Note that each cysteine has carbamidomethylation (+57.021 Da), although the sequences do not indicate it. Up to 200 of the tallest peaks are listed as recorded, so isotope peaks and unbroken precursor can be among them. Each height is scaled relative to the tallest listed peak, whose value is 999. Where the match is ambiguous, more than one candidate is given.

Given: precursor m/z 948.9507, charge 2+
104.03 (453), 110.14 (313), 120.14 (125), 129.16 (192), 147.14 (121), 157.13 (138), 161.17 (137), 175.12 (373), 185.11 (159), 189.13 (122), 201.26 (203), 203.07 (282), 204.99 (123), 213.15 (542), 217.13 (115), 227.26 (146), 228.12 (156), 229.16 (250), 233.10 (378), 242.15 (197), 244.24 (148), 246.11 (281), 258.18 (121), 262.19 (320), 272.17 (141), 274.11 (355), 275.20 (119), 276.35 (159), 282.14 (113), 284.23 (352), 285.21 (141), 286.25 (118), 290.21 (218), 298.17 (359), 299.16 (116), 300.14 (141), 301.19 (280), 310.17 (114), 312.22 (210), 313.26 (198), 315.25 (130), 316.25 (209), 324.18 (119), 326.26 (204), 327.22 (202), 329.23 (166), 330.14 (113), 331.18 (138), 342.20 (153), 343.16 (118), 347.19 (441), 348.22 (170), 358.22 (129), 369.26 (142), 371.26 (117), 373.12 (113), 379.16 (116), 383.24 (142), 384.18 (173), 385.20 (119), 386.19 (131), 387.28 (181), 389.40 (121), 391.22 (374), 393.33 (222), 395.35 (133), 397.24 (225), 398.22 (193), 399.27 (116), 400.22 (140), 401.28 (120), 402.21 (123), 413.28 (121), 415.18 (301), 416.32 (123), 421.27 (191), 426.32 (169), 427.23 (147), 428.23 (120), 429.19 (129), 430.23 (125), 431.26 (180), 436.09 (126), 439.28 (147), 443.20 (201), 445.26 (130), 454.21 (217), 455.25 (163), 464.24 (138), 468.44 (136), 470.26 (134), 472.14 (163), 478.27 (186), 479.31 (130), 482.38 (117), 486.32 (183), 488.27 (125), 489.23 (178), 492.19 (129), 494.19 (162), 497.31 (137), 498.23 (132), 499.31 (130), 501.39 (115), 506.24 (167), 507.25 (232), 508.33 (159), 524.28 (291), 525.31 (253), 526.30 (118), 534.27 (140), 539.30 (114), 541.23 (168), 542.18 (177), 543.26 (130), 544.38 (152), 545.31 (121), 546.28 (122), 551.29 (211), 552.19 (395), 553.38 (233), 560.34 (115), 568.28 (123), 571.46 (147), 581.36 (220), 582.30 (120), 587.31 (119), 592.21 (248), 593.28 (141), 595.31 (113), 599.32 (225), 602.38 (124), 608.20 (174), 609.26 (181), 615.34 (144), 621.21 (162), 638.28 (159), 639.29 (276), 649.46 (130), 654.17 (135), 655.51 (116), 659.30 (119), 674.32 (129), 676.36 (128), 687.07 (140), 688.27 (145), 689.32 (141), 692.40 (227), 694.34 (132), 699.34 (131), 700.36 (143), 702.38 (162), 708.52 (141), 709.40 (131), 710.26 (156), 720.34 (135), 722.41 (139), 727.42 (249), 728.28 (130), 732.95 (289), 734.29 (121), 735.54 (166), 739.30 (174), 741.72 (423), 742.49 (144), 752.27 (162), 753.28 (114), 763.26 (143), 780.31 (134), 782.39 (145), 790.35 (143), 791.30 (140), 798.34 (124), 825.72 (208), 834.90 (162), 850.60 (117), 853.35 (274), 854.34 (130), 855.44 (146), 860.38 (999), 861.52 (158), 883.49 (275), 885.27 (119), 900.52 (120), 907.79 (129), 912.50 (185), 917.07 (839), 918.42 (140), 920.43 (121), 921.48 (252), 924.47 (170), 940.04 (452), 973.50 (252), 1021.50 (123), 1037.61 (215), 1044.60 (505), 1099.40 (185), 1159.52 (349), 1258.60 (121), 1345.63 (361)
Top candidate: MPSVHSVDALPAWDESR [99%]
Chemical formula: C82H125N23O27S
Theoretical neutral mass: 1895.8836 Da
Precursor error: +1.7 ppm
Explained intensity: 23%
Bond coverage: 13 of 16
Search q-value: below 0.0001
Measured neutral mass: 1895.887 Da
Residues the ladder does not order: M1-P2, S3-V4, A12-W13
Ions assigned:
immonium H 110.14
y1-H2O 157.13
y1 175.12
b2 229.16
y2 262.19
b3-H2O 298.17
y3 391.22
b4 415.18
y4-NH3 489.23
y4 506.24
a5 524.28
b5-H2O 534.27
b5 552.19
b6 639.29
y5-H2O 674.32
b7-H2O 720.34
y13²⁺ 741.72
y6 763.26
b8 853.35
b8+i 854.34
y7 860.38
y7+i 861.52
b9 924.47
prec-H2O²⁺ 940.04
y8 973.50
y9 1044.60
y10 1159.52
y11 1258.60
y12 1345.63

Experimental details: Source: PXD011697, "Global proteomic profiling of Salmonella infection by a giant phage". Conditions of this sample: organism: Salmonella enterica serovar Typhimurium; material: cells; medium: M9CA medium with glucose. Digestion was done with trypsin. MS/MS acquired on Orbitrap Fusion Lumos. Fragment tolerance: 0.5 m/z.